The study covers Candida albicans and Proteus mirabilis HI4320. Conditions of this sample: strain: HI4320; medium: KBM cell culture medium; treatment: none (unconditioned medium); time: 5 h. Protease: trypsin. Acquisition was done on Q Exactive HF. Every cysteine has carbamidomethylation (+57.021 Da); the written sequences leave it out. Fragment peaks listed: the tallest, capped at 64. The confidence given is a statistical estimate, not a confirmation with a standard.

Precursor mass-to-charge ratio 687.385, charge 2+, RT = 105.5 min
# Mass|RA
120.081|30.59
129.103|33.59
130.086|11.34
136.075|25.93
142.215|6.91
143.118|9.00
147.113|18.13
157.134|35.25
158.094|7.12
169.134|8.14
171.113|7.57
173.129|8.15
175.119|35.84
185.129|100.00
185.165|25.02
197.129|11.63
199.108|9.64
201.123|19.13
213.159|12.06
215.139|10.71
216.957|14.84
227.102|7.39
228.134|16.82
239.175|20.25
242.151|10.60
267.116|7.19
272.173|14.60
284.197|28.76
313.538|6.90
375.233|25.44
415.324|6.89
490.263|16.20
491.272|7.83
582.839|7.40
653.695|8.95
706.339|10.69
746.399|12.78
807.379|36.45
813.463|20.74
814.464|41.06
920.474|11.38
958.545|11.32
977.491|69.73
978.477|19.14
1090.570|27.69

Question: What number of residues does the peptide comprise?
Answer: The peptide is 13 residues long.

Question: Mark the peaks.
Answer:
b2: 185.129
y9: 977.491
y7: 807.379
y1: 175.119
a2: 157.134
b3: 284.197
y10: 1090.570
y3: 375.233
VL-CO internal: 185.165
TV internal: 201.123
y4: 490.263
VL internal: 213.159
LT-H2O internal: 197.129
y8: 920.474
LT internal: 215.139
y6: 706.339
AV-CO internal: 143.118
TV-CO internal: 173.129
AV internal: 171.113
y1-NH3: 158.094

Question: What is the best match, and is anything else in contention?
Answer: IAVLGLTTDDTVR - 99%

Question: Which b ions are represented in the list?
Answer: b2 and b3.

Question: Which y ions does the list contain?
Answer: y1, y3, y4, y6, y7, y8, y9 and y10.